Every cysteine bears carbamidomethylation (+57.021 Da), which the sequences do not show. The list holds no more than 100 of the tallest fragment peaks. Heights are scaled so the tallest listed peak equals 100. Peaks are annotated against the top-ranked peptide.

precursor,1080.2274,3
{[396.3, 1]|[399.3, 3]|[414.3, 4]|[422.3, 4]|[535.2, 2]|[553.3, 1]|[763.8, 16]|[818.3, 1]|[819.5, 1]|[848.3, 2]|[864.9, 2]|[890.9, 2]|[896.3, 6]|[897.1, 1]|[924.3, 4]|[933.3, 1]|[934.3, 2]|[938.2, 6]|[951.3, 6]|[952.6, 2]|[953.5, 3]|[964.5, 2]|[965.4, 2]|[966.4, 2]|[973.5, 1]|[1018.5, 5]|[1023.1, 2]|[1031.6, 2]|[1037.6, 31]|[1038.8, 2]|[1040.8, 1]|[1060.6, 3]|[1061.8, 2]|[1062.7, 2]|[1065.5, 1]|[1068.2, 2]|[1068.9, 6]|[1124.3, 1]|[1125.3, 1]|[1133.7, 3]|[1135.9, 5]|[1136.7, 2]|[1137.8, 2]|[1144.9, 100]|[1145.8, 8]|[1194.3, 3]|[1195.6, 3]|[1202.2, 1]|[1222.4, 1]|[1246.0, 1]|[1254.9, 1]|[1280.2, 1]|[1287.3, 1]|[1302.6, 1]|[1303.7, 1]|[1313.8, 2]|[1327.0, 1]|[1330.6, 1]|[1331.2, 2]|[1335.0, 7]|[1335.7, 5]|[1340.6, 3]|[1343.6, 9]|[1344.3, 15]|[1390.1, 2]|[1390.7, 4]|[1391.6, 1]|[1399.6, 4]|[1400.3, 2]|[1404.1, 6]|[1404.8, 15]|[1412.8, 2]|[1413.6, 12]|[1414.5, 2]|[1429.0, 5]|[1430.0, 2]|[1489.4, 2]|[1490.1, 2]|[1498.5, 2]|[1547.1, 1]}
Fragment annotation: none
Peptide candidates: no peptide assigned
Measured neutral mass: 3237.660 Da

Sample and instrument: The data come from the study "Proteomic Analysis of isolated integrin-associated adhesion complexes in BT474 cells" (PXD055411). Sampled organism(s): Homo sapiens. Conditions of this sample: strain: BT474; material: isolated integrin-associated adhesion complexes. The instrument in this experiment was LTQ FT. Fragments were measured at unit resolution, so match them within 0.5 m/z.